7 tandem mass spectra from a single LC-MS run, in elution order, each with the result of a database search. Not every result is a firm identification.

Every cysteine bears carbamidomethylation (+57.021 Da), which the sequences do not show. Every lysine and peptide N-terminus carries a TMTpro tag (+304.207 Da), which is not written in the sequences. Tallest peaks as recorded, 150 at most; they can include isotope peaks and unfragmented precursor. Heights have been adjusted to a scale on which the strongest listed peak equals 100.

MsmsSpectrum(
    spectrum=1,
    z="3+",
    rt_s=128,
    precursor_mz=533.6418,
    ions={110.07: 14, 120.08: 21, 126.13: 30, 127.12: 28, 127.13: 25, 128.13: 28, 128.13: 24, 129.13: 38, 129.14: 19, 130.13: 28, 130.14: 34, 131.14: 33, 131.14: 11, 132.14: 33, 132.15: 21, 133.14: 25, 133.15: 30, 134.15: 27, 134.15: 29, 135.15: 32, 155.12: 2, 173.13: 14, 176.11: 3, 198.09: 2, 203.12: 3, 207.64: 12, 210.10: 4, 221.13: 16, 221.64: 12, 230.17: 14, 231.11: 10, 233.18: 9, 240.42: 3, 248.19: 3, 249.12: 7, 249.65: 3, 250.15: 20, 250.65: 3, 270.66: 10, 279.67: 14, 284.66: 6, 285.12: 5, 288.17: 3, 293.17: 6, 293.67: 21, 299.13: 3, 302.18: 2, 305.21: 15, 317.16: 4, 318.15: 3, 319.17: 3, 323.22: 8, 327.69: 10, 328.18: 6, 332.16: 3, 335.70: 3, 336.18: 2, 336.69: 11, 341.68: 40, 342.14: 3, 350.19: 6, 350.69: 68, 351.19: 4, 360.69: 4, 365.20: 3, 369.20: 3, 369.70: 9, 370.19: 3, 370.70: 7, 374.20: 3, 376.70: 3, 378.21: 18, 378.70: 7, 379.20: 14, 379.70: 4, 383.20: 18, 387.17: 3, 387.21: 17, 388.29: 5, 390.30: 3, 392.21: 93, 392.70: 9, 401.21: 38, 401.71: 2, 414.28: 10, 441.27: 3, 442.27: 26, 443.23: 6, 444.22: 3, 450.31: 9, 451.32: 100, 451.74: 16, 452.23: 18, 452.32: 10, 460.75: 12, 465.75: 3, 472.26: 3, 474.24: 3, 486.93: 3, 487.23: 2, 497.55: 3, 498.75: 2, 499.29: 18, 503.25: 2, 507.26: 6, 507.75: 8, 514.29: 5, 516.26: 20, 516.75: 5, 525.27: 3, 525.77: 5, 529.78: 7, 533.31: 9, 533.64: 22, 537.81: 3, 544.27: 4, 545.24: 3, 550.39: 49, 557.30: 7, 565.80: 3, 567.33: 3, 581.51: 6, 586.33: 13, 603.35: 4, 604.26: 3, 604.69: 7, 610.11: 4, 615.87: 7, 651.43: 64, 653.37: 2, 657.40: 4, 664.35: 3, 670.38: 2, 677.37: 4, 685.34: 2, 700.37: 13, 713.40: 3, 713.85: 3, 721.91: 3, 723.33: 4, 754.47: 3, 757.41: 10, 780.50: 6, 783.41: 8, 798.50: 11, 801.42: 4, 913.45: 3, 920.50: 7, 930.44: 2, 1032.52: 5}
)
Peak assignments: 110.07 (Imm-H), 120.08 (Imm-F), 126.13 (reporter ion), 127.12 (reporter ion), 127.13 (reporter ion), 128.13 (reporter ion), 128.13 (reporter ion), 129.13 (reporter ion), 129.14 (reporter ion), 130.13 (reporter ion), 130.14 (reporter ion), 131.14 (reporter ion), 131.14 (reporter ion), 132.14 (reporter ion), 132.15 (reporter ion), 133.14 (reporter ion), 133.15 (reporter ion), 134.15 (reporter ion), 134.15 (reporter ion), 135.15 (reporter ion), 221.13 (internal-TF-CO), 221.64 (b1++), 231.11 (internal-TF-H2O), 249.12 (internal-TF), 250.15 (b2++), 250.65 (b2++ 13C), 284.66 (b3-H2O++), 293.67 (b3++), 305.21 (cleaved tag), 341.68 (b4-H2O++), 350.69 (b4++), 351.19 (b4++ 13C), 392.21 (b5-H2O++), 392.70 (b5-NH3++), 401.21 (b5++), 401.71 (b5++ 13C), 414.28 (a1), 441.27 (y5-H2O++), 442.27 (b1), 451.32 (y1), 452.32 (y1 13C), 499.29 (b2), 516.26 (b7-H2O++), 516.75 (b7-NH3++), 525.27 (b7++), 533.64 (prec+++), 550.39 (y2), 565.80 (b8-H2O++), 586.33 (b3), 651.43 (y3), 700.37 (b4), 783.41 (b5-H2O), 798.50 (y4), 801.42 (b5)
Candidate: HGSNTFTVK (99%)
Monoisotopic mass: 1597.9073 Da | Explained intensity: 70%

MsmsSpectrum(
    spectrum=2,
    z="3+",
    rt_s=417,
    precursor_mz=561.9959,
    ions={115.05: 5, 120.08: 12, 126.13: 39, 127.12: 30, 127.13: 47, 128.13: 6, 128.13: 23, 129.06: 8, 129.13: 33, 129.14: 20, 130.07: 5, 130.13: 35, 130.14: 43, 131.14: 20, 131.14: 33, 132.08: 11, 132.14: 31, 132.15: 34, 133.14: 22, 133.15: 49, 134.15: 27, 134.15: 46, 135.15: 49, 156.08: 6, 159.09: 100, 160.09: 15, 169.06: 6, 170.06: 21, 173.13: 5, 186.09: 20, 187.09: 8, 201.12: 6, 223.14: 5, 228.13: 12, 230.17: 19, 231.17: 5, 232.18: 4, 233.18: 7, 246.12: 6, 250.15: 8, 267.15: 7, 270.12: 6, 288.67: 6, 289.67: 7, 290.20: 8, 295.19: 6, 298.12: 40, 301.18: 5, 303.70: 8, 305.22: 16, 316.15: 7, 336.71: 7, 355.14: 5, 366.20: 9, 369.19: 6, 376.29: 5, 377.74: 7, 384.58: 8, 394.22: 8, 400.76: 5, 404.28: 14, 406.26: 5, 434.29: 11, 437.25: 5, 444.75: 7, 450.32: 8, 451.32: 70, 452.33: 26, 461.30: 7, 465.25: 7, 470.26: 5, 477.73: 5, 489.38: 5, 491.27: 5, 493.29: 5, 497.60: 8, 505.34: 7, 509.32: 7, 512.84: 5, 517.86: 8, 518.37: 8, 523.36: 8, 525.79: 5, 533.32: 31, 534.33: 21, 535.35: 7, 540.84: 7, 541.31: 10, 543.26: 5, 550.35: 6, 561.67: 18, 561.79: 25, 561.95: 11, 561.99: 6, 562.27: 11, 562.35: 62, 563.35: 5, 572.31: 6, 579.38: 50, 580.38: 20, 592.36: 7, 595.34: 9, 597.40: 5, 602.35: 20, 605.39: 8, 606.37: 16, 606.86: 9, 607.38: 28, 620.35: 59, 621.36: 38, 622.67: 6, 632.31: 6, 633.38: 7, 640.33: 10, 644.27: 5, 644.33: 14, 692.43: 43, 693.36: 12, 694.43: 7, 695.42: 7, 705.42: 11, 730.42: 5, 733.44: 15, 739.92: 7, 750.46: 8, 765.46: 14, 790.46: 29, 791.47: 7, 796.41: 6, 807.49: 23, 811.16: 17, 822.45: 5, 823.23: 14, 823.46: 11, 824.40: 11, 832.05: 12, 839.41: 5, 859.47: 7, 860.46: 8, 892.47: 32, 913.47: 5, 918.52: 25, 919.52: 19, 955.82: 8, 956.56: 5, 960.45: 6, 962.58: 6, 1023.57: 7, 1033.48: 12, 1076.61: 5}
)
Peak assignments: 126.13 (reporter ion), 127.12 (reporter ion), 127.13 (reporter ion), 128.13 (reporter ion), 128.13 (reporter ion), 129.13 (reporter ion), 129.14 (reporter ion), 130.13 (reporter ion), 130.14 (reporter ion), 131.14 (reporter ion), 131.14 (reporter ion), 132.14 (reporter ion), 132.15 (reporter ion), 133.14 (reporter ion), 133.15 (reporter ion), 134.15 (reporter ion), 134.15 (reporter ion), 135.15 (reporter ion), 159.09 (Imm-W), 160.09 (Imm-W 13C), 290.20 (y2++), 305.22 (cleaved tag), 376.29 (a1), 404.28 (b1), 434.29 (y1-NH3), 451.32 (y1), 452.33 (y1 13C), 533.32 (b2), 534.33 (b2 13C), 579.38 (y2), 580.38 (y2 13C), 592.36 (a3), 602.35 (b3-H2O), 620.35 (b3), 621.36 (b3 13C), 733.44 (b4), 765.46 (y3), 790.46 (b5), 791.47 (b5 13C), 918.52 (b6), 919.52 (b6 13C)
Candidate: VESIGQWQK selected as M+1 (99%)
Monoisotopic mass: 1681.9649 Da | Explained intensity: 54%

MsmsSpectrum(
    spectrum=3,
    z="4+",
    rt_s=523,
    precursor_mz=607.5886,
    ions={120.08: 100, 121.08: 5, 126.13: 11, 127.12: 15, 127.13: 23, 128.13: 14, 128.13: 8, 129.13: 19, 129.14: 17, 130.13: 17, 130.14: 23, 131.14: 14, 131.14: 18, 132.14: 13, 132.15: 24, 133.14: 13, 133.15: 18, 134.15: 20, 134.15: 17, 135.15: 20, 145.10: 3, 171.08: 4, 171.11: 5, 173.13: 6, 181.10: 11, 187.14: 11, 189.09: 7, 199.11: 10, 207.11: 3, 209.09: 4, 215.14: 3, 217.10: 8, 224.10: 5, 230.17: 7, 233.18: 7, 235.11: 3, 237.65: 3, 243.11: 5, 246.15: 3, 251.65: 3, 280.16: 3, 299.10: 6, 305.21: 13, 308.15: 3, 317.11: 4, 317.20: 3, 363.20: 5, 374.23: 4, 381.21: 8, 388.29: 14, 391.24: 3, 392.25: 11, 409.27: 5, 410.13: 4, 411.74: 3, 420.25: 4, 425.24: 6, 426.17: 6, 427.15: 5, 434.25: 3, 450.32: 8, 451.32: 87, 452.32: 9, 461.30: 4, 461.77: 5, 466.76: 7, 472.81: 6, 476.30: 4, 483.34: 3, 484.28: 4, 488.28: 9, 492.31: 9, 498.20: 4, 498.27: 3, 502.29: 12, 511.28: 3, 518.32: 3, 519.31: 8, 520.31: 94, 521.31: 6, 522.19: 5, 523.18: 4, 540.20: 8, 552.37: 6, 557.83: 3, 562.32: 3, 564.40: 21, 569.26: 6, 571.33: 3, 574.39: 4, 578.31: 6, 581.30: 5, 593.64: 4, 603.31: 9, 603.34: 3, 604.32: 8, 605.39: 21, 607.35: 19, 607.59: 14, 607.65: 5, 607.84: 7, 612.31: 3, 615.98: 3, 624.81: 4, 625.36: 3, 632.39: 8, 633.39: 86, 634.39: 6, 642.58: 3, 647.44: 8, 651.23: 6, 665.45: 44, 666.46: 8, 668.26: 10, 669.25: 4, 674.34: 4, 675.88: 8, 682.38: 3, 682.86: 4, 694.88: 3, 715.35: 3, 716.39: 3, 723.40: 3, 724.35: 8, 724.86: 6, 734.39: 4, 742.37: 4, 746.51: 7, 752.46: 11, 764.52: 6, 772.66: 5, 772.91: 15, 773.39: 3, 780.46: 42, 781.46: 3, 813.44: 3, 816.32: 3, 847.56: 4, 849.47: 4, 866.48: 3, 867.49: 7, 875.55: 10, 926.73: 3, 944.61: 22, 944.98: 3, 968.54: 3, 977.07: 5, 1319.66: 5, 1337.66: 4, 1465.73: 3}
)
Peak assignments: 120.08 (Imm-F), 121.08 (Imm-F 13C), 126.13 (reporter ion), 127.12 (reporter ion), 127.13 (reporter ion), 128.13 (reporter ion), 128.13 (reporter ion), 129.13 (reporter ion), 129.14 (reporter ion), 130.13 (reporter ion), 130.14 (reporter ion), 131.14 (reporter ion), 131.14 (reporter ion), 132.14 (reporter ion), 132.15 (reporter ion), 133.14 (reporter ion), 133.15 (reporter ion), 134.15 (reporter ion), 134.15 (reporter ion), 135.15 (reporter ion), 171.08 (internal-ST-H2O), 181.10 (internal-PT(-18.01)), 187.14 (internal-TI-CO), 189.09 (internal-ST), 207.11 (internal-FS-CO), 215.14 (internal-TI), 217.10 (internal-FS-H2O), 235.11 (internal-FS), 243.11 (internal-NQ), 280.16 (internal-PT(-18.01)V), 299.10 (internal-SDN-H2O), 305.21 (cleaved tag), 317.11 (internal-SDN), 381.21 (internal-PT(-18.01)VT), 392.25 (b1), 451.32 (y1), 452.32 (y1 13C), 472.81 (y6++), 492.31 (a2), 502.29 (b2-H2O), 520.31 (b2), 521.31 (b2 13C), 564.40 (y2), 605.39 (a3), 607.59 (prec++++), 607.84 (prec++++ 13C), 633.39 (b3), 634.39 (b3 13C), 647.44 (y3-H2O), 665.45 (y3), 666.46 (y3 13C), 694.88 (y10++), 746.51 (y4-H2O), 752.46 (a4), 764.52 (y4), 780.46 (b4), 781.46 (b4 13C), 847.56 (y5), 849.47 (b5-H2O), 867.49 (b5), 944.61 (y6), 968.54 (b6), 1337.66 (b10-H2O), 1465.73 (b11-H2O)
Candidate: SQIFSTASDNQPT(-18.01)VTIK (85%)
Monoisotopic mass: 2426.3302 Da | Explained intensity: 71%

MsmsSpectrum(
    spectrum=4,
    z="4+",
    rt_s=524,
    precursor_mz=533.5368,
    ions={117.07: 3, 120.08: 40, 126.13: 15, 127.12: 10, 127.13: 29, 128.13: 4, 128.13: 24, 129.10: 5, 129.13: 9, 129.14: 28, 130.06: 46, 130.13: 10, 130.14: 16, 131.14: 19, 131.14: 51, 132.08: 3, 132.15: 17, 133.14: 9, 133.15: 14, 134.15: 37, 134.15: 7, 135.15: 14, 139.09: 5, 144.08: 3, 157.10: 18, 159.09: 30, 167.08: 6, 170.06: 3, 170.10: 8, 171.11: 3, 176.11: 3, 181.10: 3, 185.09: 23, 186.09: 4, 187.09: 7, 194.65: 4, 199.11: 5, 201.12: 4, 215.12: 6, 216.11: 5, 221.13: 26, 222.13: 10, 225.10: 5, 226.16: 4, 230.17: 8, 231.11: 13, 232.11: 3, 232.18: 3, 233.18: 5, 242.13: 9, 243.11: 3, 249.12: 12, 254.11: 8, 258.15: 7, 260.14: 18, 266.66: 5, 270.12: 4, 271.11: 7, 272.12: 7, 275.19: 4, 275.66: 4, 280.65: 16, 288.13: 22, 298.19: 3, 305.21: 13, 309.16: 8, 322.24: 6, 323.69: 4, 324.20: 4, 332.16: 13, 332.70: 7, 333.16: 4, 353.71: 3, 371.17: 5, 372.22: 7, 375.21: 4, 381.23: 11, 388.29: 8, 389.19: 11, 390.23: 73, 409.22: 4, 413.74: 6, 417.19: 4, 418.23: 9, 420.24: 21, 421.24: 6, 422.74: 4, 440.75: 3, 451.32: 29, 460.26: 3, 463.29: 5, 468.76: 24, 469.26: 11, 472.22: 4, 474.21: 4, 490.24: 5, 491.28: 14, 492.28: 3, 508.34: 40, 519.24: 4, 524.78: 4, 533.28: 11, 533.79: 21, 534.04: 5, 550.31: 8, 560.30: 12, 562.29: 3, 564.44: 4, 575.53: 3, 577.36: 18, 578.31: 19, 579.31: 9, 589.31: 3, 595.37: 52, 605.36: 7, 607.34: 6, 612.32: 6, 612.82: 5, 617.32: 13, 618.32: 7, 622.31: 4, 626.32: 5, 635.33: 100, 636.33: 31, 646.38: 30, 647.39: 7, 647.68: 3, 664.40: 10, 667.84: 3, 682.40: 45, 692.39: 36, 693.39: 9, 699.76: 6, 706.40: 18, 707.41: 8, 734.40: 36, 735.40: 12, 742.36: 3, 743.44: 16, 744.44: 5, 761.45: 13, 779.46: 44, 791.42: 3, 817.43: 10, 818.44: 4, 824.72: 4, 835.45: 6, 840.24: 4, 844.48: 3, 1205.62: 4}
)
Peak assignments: none
Candidate: unknown

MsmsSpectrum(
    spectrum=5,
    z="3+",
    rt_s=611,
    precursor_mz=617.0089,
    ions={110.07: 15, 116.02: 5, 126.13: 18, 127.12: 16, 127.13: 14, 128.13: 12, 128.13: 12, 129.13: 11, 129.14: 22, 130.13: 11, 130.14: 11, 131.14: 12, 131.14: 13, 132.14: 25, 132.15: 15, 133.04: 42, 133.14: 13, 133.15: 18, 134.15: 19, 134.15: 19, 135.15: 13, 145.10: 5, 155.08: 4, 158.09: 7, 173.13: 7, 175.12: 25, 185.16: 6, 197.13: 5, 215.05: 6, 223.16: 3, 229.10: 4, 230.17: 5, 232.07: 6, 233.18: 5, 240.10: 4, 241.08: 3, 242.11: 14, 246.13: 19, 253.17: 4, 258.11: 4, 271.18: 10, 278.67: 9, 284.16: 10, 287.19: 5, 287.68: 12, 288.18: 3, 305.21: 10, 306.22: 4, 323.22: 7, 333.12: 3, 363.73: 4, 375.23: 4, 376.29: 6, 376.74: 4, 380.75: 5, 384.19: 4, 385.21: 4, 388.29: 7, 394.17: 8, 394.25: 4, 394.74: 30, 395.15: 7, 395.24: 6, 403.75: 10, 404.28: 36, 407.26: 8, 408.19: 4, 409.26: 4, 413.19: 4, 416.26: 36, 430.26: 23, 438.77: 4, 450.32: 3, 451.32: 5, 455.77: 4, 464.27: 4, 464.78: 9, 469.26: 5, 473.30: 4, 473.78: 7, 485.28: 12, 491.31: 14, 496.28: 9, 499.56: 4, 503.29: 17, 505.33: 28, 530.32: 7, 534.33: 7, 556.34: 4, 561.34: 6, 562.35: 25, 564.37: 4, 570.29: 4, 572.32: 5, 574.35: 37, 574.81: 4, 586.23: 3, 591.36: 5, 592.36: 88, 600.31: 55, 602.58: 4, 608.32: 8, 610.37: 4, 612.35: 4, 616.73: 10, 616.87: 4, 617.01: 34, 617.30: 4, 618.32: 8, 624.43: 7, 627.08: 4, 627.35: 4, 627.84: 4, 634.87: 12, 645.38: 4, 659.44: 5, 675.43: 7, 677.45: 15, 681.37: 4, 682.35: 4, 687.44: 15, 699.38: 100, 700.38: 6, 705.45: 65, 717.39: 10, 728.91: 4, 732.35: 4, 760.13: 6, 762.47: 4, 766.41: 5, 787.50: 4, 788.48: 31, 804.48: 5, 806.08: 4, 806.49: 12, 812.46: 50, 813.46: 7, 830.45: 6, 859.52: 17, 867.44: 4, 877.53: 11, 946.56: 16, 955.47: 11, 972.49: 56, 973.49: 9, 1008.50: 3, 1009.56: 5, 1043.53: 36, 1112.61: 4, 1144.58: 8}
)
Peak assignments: 126.13 (reporter ion), 127.12 (reporter ion), 127.13 (reporter ion), 128.13 (reporter ion), 128.13 (reporter ion), 129.13 (reporter ion), 129.14 (reporter ion), 130.13 (reporter ion), 130.14 (reporter ion), 131.14 (reporter ion), 131.14 (reporter ion), 132.14 (reporter ion), 132.15 (reporter ion), 133.04 (Imm-C(cam)), 133.14 (reporter ion), 133.15 (reporter ion), 134.15 (reporter ion), 134.15 (reporter ion), 135.15 (reporter ion), 158.09 (y1-NH3), 175.12 (y1), 232.07 (internal-AC), 271.18 (y2-NH3), 305.21 (cleaved tag), 306.22 (cleaved tag 13C), 333.12 (internal-TAC), 375.23 (y3), 376.29 (a1), 404.28 (b1), 485.28 (y4-H2O), 503.29 (y4), 505.33 (b2), 564.37 (a3), 574.35 (b3-H2O), 592.36 (b3), 600.31 (y5), 617.01 (prec+++), 677.45 (a4), 681.37 (y6-H2O), 682.35 (y6-NH3), 687.44 (b4-H2O), 699.38 (y6), 700.38 (y6 13C), 705.45 (b4), 788.48 (b5-H2O), 806.49 (b5), 812.46 (y7), 813.46 (y7 13C), 859.52 (b6-H2O), 877.53 (b6), 955.47 (y8-NH3), 972.49 (y8), 973.49 (y8 13C), 1043.53 (y9), 1144.58 (y10)
Candidate: VTSLTACLVD(-18.01)QSLR (90%)
Monoisotopic mass: 1848.0100 Da | Explained intensity: 64%

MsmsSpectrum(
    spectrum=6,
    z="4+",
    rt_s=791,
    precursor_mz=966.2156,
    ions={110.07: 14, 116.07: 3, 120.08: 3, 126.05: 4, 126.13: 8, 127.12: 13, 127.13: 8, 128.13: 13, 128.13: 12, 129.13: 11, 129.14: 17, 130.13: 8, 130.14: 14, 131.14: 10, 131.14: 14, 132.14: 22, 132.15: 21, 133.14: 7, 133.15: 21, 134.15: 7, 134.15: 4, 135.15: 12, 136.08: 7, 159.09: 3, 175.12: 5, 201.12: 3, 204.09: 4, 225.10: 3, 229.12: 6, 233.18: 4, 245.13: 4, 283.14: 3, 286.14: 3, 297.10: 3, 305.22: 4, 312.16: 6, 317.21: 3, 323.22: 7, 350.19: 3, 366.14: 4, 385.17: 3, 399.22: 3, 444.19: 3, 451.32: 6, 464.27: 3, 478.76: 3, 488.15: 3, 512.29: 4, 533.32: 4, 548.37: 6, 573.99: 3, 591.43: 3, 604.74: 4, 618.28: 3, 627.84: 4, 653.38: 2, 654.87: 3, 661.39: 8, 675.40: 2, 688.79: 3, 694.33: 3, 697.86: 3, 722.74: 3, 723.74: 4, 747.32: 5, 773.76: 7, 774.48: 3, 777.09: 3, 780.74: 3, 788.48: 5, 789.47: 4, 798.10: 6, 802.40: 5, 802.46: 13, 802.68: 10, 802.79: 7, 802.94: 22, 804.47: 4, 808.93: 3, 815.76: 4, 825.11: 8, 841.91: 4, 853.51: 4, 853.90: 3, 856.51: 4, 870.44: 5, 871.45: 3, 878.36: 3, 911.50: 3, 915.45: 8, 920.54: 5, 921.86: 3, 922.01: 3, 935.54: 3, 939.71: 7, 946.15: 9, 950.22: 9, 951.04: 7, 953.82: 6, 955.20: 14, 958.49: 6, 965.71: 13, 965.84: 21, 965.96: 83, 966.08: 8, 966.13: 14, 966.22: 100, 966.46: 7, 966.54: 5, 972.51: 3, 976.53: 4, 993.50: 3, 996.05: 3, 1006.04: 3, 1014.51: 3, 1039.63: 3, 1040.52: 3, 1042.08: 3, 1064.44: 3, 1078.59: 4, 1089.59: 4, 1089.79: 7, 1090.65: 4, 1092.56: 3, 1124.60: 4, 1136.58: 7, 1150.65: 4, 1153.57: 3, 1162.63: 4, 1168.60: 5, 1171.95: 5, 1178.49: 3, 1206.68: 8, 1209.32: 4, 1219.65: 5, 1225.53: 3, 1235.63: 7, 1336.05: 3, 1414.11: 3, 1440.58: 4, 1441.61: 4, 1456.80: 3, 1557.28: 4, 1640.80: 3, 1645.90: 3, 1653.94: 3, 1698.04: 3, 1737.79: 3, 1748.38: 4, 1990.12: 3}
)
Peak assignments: 110.07 (Imm-H), 120.08 (Imm-F), 126.13 (reporter ion), 127.12 (reporter ion), 127.13 (reporter ion), 128.13 (reporter ion), 128.13 (reporter ion), 129.13 (reporter ion), 129.14 (reporter ion), 130.13 (reporter ion), 130.14 (reporter ion), 131.14 (reporter ion), 131.14 (reporter ion), 132.14 (reporter ion), 132.15 (reporter ion), 133.14 (reporter ion), 133.15 (reporter ion), 134.15 (reporter ion), 134.15 (reporter ion), 135.15 (reporter ion), 136.08 (Imm-Y), 159.09 (Imm-W), 175.12 (y1), 618.28 (y5), 654.87 (b9++), 661.39 (b3), 747.32 (y6), 774.48 (b4), 878.36 (y7), 965.96 (prec++++), 1039.63 (b7-H2O), 1064.44 (y9), 1178.49 (y10), 1440.58 (y12)
Candidate: WGLLPVSHNALLVGDM(+15.99)AYYDFNGEMEQEADR selected as M+1 (60%)

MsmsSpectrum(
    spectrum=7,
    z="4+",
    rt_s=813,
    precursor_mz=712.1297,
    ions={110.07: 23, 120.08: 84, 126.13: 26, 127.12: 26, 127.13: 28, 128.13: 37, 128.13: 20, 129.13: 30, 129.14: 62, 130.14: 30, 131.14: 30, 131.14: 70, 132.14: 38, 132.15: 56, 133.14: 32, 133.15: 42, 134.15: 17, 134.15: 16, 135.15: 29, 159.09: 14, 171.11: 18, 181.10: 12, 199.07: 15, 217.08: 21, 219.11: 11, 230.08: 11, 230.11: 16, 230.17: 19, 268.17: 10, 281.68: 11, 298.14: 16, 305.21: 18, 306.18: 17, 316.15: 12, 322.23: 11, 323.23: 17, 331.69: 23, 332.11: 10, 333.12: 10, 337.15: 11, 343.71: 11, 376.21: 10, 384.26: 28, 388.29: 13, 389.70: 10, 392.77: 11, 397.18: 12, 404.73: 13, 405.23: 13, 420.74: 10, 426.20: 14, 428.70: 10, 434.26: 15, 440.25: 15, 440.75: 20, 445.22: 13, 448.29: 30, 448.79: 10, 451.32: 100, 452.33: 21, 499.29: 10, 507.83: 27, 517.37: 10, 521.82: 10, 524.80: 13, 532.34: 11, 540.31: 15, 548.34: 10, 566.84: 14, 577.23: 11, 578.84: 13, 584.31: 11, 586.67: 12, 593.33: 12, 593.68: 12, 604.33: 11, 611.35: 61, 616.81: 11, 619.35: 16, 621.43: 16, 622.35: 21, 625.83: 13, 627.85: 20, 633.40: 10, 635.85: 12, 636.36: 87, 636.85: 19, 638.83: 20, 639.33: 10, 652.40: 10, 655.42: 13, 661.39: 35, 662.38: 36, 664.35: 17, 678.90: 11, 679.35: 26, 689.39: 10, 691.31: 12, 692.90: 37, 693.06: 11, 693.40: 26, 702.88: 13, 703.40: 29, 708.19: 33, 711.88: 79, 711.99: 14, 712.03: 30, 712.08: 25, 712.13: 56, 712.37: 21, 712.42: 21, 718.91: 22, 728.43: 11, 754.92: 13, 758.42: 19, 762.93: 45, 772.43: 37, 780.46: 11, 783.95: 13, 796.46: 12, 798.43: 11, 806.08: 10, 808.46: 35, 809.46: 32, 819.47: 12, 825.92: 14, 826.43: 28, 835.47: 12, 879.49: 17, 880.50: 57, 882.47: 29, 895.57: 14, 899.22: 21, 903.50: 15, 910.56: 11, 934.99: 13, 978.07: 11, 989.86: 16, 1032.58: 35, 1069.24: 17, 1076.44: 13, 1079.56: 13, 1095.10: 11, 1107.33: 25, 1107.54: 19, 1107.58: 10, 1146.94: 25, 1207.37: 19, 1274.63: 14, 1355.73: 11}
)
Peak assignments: 110.07 (Imm-H), 120.08 (Imm-F), 126.13 (reporter ion), 127.12 (reporter ion), 127.13 (reporter ion), 128.13 (reporter ion), 128.13 (reporter ion), 129.13 (reporter ion), 129.14 (reporter ion), 130.14 (reporter ion), 131.14 (reporter ion), 131.14 (reporter ion), 132.14 (reporter ion), 132.15 (reporter ion), 133.14 (reporter ion), 133.15 (reporter ion), 134.15 (reporter ion), 134.15 (reporter ion), 135.15 (reporter ion), 305.21 (cleaved tag), 306.18 (y2++), 332.11 (internal-TDD), 384.26 (b4++), 448.29 (b5++), 451.32 (y1), 452.33 (y1 13C), 517.37 (b2), 521.82 (b6++), 578.84 (b7++), 611.35 (y2), 627.85 (b8-NH3++), 636.36 (b8++), 636.85 (b8++ 13C), 692.90 (b9++), 693.40 (b9++ 13C), 712.13 (prec++++), 758.42 (y3), 762.93 (b11-H2O++), 819.47 (b12-H2O++), 895.57 (b5)
Candidate: VIHLQFNN(+0.98)IASITDDTFCK (90%) / VIHLQFN(+0.98)NIASITDDTFCK (10%)
Monoisotopic mass: 2844.4977 Da | Explained intensity: 42%

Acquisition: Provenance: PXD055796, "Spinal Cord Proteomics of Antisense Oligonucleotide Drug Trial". Species of origin: Homo sapiens. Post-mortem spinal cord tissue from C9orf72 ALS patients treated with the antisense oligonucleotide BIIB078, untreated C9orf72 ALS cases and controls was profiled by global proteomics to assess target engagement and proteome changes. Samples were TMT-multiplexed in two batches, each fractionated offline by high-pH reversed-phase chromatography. Conditions of this sample: run type: fraction series; material: spinal cord tissue; extract: high-pH reversed-phase peptide fraction; fraction: 05. The proteins underwent trypsin digestion. Data were collected with HCD fragmentation on Orbitrap Astral.